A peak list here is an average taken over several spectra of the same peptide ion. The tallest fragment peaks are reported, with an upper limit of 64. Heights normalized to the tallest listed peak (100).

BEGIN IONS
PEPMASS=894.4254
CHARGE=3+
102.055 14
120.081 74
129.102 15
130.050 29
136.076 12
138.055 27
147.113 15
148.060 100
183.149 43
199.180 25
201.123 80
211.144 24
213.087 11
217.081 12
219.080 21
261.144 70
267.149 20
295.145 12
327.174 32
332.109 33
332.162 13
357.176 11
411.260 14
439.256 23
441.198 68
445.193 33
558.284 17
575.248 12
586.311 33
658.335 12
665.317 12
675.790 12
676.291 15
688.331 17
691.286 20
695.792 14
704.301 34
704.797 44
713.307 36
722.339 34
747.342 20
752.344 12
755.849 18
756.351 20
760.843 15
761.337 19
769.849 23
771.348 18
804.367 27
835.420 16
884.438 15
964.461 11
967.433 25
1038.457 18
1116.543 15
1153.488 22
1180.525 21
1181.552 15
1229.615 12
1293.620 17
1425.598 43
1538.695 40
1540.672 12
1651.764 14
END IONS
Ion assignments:
* 148.060 = y1
* 201.123 = int(LS)
* 120.081 = imm(F)
* 261.144 = y2
* 441.198 = int(DPLD)
* 704.797 = b13-NH3(2+)
* 1425.598 = b13
* 183.149 = int(PL-CO)
* 1538.695 = b14
* 713.307 = b13(2+)
* 704.301 = b13-H2O(2+)
* 332.109 = int(SED)
* 445.193 = int(LSED)
* 586.311 = y5
* 130.050 = y1-H2O
* 804.367 = b7
* 967.433 = b8
* 211.144 = int(PL)
* 439.256 = int(PLDI)
* 769.849 = b14(2+)
* 1153.488 = b10
* 691.286 = b6
* 267.149 = a2
* 761.337 = b14-NH3(2+)
* 1038.457 = b9
* 760.843 = b14-H2O(2+)
* 676.291 = b12-NH3(2+)
* 1651.764 = b15
* 102.055 = imm(E)
* 675.790 = b12-H2O(2+)
* 295.145 = b2
* 136.076 = imm(Y)
* 217.081 = int(SE)
* 213.087 = int(DP)
Shortlist:
1. FFSGDHLYADNTGIILSEDPLDIE (99%)
Mods: none; Formula: C121H177N27O42; Intensity explained: 68%

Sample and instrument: Sample source (organism): Escherichia coli. The technique used to fragment the peptides was HCD.